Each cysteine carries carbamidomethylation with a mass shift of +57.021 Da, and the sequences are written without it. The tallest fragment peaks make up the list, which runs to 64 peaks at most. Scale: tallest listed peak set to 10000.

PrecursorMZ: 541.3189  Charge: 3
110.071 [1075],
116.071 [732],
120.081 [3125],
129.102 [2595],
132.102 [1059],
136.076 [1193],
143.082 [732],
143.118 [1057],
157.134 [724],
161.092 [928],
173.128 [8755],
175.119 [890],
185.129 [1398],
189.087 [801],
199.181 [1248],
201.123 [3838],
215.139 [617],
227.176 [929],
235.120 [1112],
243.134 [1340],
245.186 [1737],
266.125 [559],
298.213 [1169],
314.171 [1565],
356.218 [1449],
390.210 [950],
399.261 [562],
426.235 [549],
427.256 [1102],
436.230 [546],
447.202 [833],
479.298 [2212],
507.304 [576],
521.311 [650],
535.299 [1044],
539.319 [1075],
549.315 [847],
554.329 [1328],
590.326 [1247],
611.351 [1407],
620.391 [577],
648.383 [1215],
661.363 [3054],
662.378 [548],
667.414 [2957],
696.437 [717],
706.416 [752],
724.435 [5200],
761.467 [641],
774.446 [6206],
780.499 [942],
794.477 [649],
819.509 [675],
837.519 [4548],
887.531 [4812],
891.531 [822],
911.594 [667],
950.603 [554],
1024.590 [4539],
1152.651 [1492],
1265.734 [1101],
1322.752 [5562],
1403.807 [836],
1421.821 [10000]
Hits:
- TVVGLGAHLIATVASGR (almost certain, 99%)
Precursor error: +2.3 ppm
Bonds covered: 11 of 16
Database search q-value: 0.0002
Precursor neutral mass: 1620.935 Da
Cleavage: one end was not made by the enzyme
Residues the ladder does not order: T1-V2, G6-A7, T12-V13, A14-G16
Explained peaks: imm(H) at 110.071 | IA-CO internal at 157.134 | a2 at 173.128 | y1 at 175.119 | IA internal at 185.129 | LI-CO internal at 199.181 | b2 at 201.123 | LI internal at 227.176 | GAH internal at 266.125 | LIA internal at 298.213 | y4 at 390.210 | LIAT internal at 399.261 | y6 at 590.326 | y7 at 661.363 | y8 at 774.446 | y9 at 887.531 | y10 at 1024.590 | y12 at 1152.651 | y13 at 1265.734 | y14 at 1322.752 | y15-H2O at 1403.807 | y15 at 1421.821

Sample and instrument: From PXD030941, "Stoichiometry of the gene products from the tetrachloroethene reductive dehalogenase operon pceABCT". The protease used was trypsin. Instrument for these spectra: Orbitrap Exploris 480.